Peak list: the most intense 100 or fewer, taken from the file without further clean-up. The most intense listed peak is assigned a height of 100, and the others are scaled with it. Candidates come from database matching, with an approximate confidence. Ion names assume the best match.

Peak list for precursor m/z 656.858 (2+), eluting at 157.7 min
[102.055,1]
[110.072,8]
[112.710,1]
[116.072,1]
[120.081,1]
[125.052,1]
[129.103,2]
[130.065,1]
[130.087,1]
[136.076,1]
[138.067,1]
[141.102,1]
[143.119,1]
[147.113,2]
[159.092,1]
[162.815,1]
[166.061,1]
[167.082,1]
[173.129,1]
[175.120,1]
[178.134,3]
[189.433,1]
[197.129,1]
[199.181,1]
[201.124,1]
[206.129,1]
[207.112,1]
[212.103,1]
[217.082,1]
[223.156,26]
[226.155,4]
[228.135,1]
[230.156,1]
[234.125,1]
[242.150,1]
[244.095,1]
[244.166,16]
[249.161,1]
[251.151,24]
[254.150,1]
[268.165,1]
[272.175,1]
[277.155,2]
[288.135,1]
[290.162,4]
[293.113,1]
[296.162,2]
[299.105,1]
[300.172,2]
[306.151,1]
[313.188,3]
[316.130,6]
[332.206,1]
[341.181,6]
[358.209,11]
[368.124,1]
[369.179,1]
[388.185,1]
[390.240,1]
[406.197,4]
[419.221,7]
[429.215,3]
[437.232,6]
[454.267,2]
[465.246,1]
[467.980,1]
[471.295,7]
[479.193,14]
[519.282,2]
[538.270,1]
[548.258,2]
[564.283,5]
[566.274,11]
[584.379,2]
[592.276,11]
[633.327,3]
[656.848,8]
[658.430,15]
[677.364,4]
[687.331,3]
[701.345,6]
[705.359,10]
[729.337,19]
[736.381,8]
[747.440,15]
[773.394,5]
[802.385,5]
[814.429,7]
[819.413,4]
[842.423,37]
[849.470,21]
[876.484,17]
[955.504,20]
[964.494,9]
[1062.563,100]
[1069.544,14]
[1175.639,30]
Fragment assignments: 1062.563 = y8; 842.423 = b6; 1175.639 = y9; 223.156 = a2; 251.151 = b2; 955.504 = b7; 729.337 = b5; 876.484 = y7; 244.166 = y2; 747.440 = y6; 479.193 = int. WEY; 1069.544 = b8; 358.209 = y3; 592.276 = int. LWEY; 566.274 = b4; 110.072 = imm(H); 471.295 = y4; 419.221 = b3-H2O; 814.429 = a6; 437.232 = b3; 316.130 = int. WE; 341.181 = y3-NH3; 701.345 = a5; 406.197 = int. EYL; 226.155 = y2-H2O; 429.215 = int. LWE; 584.379 = y5; 147.113 = y1; 129.103 = y1-H2O; 277.155 = int. YL; 300.172 = int. LW; 519.282 = int. EYLL; 548.258 = b4-H2O; 454.267 = y4-NH3; 390.240 = int. YLL; 293.113 = int. EY; 388.185 = int. EYL-H2O; 159.092 = imm(W); 136.076 = imm(Y); 249.161 = int. YL-CO; 272.175 = int. LW-CO; 228.135 = int. LN; 130.087 = y1-NH3; 288.135 = int. WE-CO; 212.103 = int. NP; 102.055 = imm(E)
Candidates:
1) HLWEYLLNPK: high, 99%
Chemical formula: C64H93N15O15 | Calculated monoisotopic mass: 1311.6976 Da | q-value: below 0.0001 | Protein match: Cytochrome c, putative (BN1205_070120, B9PQQ9) | Organism: Toxoplasma gondii | Precursor neutral mass: 1311.701 Da | Stretches of unproven order: none
Likely co-fragmented peptide: HIVDIPSFMVR [z=2] - 175.120 = y1; 465.246 = b4; 736.381 = y6; 849.470 = y7; 964.494 = y8

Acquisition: The study's record names Homo sapiens and Toxoplasma gondii RH. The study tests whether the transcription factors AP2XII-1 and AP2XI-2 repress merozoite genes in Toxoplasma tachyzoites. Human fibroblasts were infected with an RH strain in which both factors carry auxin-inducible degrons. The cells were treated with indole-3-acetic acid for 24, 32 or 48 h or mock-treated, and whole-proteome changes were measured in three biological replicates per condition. Experimental condition: strain: RH AP2XII-1 mAID / AP2XI-2 mAID; material: infected human foreskin fibroblast cells; genotype: AP2XII-1 and AP2XI-2 conditional double knockdown (auxin-inducible degron); treatment: indole-3-acetic acid (AP2 depletion); time: 48 h; medium: DMEM with 10% fetal bovine serum. Proteins were subjected to digestion with trypsin. MS instrument: Q Exactive HF.